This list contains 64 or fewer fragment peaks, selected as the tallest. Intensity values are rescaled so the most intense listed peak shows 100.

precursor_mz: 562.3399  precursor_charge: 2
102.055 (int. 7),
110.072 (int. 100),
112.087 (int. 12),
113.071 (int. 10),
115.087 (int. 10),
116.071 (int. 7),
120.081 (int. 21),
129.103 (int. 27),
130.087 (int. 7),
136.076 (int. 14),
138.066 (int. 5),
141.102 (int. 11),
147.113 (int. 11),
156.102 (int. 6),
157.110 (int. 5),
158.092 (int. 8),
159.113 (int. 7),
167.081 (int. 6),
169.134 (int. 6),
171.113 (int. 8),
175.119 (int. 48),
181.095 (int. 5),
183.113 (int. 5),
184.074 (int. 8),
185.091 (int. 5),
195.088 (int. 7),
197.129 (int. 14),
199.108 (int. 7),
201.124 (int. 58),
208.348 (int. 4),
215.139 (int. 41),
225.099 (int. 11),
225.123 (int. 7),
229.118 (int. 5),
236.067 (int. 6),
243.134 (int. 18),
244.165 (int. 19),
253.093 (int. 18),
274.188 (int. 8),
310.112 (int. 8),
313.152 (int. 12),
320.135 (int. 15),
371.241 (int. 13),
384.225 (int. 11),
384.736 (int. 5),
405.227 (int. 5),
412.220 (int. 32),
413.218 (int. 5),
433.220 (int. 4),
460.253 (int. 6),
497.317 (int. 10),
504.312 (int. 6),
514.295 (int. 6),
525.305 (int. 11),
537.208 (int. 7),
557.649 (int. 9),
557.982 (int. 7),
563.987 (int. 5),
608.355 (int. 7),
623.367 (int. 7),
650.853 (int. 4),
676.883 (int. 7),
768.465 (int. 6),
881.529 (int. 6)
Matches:
  ELLPTNVIPK (0.90)
Mods: none
Molecular formula: C52H90N12O15
Theoretical neutral mass: 1122.6649 Da
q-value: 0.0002
Protein: Aminopeptidase (NCU09228, Q7S394)
Location: 113-122
Protein's organism: Neurospora crassa
Order not fixed by the main ion series: E1-L2, P4-I8
Ion assignments:
| m/z | ion |
|---|---|
| 147.11 | y1 |
| 244.17 | y2 |
| 768.47 | y7 |
| 384.74 | y7 2+ |
| 881.53 | y8 |
| 243.13 | b2 |
| 129.10 | y1-H2O |
| 130.09 | y1-NH3 |
| 225.12 | b2-H2O |
| 102.06 | a1 |
| 215.14 | a2 |

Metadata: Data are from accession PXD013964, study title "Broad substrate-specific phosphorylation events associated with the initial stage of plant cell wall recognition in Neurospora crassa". The sample is from Neurospora crassa. Experimental condition: strain: FGSC 2489; genotype: wild type; medium: Vogel's salts, pre-grown on 2% sucrose; treatment: glucomannodextrins; dose: 2 mM; time: 2 minute; extract: IMAC phosphopeptide enrichment. The digesting enzyme was trypsin. Source instrument: Q Exactive.